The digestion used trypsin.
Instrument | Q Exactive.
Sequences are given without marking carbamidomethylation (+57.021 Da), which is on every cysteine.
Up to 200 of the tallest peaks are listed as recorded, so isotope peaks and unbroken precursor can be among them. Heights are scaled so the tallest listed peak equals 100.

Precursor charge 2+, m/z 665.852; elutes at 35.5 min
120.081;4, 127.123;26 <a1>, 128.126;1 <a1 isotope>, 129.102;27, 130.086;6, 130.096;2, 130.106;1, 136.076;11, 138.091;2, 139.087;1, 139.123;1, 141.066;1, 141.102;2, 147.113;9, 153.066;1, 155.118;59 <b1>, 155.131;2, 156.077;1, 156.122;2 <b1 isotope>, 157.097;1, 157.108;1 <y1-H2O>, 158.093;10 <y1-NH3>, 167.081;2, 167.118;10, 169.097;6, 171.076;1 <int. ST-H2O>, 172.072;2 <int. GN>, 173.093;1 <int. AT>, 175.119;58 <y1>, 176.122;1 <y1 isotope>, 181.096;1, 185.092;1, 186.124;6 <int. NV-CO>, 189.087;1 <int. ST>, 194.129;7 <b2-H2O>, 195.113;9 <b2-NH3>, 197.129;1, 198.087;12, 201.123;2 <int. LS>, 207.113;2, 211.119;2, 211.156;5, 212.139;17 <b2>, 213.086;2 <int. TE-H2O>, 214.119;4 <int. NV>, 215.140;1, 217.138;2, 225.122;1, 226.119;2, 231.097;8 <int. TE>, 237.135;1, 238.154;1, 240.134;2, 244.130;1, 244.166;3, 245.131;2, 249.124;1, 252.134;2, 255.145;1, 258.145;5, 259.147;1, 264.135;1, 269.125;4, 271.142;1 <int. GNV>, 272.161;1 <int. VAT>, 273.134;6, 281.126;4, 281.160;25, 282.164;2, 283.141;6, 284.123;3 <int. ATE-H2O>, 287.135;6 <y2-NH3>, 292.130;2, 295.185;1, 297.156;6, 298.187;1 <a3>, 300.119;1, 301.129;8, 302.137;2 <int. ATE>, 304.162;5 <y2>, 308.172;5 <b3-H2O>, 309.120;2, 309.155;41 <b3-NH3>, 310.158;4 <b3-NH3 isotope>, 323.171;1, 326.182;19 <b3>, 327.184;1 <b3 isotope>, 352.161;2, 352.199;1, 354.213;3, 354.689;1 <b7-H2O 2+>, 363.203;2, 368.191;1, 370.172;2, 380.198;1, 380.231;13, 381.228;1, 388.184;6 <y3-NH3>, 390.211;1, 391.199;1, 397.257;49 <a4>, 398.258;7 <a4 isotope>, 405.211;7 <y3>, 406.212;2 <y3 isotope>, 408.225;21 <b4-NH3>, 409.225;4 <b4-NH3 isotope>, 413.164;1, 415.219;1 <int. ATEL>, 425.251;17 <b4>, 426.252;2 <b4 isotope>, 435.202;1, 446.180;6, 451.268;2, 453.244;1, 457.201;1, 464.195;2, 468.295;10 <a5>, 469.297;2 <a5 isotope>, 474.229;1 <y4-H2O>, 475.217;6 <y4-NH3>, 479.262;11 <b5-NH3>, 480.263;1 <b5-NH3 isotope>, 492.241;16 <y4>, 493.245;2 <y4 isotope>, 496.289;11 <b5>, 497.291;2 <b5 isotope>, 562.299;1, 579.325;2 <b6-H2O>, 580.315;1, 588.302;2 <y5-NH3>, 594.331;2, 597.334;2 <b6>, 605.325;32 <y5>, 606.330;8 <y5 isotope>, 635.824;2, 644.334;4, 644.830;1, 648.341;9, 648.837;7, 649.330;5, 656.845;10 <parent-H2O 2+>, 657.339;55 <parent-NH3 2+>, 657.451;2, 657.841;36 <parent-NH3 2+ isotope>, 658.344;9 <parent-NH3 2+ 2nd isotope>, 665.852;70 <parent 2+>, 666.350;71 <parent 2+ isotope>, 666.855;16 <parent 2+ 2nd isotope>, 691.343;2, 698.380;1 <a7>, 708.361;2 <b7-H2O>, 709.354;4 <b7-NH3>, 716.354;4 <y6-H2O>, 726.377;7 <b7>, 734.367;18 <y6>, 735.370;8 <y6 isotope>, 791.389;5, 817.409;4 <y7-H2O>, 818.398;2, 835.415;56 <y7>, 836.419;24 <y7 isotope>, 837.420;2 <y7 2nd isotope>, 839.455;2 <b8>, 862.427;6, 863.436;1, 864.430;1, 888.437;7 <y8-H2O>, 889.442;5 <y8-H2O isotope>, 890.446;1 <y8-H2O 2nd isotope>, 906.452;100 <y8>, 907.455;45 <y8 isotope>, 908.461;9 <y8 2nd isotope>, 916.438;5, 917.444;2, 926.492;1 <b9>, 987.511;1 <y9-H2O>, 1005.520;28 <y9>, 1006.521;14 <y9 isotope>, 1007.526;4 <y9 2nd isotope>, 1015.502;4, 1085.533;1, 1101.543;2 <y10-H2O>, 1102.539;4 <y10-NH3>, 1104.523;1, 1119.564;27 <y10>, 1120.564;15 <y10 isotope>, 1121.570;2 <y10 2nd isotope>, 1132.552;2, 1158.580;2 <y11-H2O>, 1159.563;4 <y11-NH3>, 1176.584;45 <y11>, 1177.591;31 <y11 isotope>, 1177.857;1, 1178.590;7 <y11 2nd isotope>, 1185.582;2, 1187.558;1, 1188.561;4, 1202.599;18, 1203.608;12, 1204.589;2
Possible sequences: {"[+26.0157]-KGNVATELSTER": 0.90}
Modifications: an acetaldehyde adduct on the N-terminus
Theoretical neutral mass: 1329.6888 Da
Backbone bonds with an ion: 11 of 11
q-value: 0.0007
Residues the ladder does not order: none